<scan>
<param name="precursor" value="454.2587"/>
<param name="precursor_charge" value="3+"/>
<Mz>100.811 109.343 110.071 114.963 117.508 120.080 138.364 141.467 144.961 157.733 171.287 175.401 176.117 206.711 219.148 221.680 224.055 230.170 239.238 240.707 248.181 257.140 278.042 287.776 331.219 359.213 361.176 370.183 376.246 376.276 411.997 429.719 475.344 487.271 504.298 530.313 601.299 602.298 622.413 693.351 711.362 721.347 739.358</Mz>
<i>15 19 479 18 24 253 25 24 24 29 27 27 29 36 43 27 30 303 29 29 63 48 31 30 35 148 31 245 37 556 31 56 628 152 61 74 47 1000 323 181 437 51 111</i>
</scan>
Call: [+229.1629]-EQDHFVK[+229.1629] (prob. 99%)
PTMs: a TMT 6/10/11-plex tag on the N-terminus and a TMT 6/10/11-plex tag on K7
Formula: C56[13C]8H99N13[15N]2O17
Mass error: -0.7 ppm
Matched intensity: 81%
Bond coverage: 6 of 6
Order not shown by the fragments: none
Fragment annotation:
110.071,imm H
120.080,imm F
230.170,cleaved tag
331.219,a1
359.213,b1
361.176,b4-H2O(2+)
370.183,b4(2+)
376.276,y1
475.344,y2
487.271,b2
602.298,b3
622.413,y3
711.362,a4
721.347,b4-H2O
739.358,b4

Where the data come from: Sample: Canis lupus familiaris. Sample details: strain: MDCK-II. Peptides were produced with trypsin as the protease. Note that the instrument was Orbitrap Fusion Lumos.